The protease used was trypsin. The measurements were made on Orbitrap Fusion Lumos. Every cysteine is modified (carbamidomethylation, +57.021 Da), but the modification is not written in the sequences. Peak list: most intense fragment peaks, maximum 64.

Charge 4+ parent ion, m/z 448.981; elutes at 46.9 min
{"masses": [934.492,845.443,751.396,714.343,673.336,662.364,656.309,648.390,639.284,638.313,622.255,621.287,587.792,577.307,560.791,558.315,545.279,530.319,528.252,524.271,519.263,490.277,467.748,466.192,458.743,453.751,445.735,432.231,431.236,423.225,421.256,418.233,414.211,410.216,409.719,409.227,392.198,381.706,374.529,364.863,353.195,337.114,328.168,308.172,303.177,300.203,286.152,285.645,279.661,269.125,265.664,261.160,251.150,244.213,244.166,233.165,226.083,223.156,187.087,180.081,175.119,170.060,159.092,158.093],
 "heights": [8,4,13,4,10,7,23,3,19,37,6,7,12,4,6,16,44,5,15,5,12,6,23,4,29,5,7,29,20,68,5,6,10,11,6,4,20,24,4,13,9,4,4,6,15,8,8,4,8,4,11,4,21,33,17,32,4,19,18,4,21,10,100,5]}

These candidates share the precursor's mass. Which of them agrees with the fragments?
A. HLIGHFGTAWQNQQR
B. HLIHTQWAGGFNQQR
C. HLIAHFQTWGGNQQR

Candidate A: HLIGHFGTAWQNQQR.

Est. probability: 0.99
Fragment assignments: 158.09 is y1-NH3 | 159.09 is W immonium | 175.12 is y1 | 223.16 is a2 | 251.15 is b2 | 279.66 is b5++ | 286.15 is y2-NH3 | 303.18 is y2 | 308.17 is internal-IGH | 353.20 is b6++ | 381.71 is b7++ | 414.21 is y3-NH3 | 421.26 is b4 | 423.23 is b8-H2O++ | 431.24 is y3 | 432.23 is b8++ | 458.74 is b9-H2O++ | 467.75 is b9++ | 528.25 is y4-NH3 | 530.32 is a5 | 545.28 is y4 | 558.32 is b5 | 560.79 is b10++ | 656.31 is y5-NH3 | 673.34 is y5 | 845.44 is b8-H2O | 934.49 is b9